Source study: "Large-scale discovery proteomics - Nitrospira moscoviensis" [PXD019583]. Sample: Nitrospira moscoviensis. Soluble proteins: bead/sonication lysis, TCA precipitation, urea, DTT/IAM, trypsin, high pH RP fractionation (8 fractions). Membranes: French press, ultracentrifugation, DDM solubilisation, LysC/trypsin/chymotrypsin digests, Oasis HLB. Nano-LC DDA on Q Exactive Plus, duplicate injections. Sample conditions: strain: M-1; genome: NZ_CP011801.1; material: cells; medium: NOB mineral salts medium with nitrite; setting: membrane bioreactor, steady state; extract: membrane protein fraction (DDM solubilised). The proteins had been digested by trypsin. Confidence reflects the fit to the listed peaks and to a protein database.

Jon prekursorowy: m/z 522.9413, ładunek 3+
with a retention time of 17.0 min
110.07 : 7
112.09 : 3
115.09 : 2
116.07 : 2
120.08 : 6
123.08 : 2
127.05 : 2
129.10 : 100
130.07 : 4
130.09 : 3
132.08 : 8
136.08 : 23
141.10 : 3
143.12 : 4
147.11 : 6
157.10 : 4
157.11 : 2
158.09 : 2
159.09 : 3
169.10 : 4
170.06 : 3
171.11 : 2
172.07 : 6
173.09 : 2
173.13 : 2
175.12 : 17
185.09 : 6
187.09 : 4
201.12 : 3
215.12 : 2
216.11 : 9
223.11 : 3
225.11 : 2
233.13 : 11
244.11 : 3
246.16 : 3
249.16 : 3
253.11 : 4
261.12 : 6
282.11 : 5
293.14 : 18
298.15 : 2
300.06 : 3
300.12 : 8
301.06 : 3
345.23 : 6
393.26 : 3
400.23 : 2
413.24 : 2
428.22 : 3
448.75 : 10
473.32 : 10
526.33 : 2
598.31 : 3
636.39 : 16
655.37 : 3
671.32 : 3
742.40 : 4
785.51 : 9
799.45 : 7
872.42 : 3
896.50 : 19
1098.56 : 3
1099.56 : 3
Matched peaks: 175.12 y1 | 246.16 y2 | 345.23 y3 | 473.32 y4 | 636.39 y5 | 799.45 y6 | 400.23 y6^2 | 896.50 y7 | 448.75 y7^2 | 1098.56 y9 | 598.31 y10^2 | 244.11 b2 | 671.32 b6 | 157.11 y1-H2O | 158.09 y1-NH3 | 216.11 a2 | 282.11 int PSD-H2O | 300.12 int PSD | 428.22 int KPSD | 112.09 Imm-R-NH3 | 136.08 Imm-Y | 159.09 Imm-W | 1099.56 y9+i
Putative IDs: {"GWKPSDPYYKVAR": "confident"}
Formula: C74H107N19O19
Error: +1.9 ppm
Explained intensity: 38%
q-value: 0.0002
Measured neutral mass: 1565.802 Da
Stretches of unproven order: G1-W2, S5-D6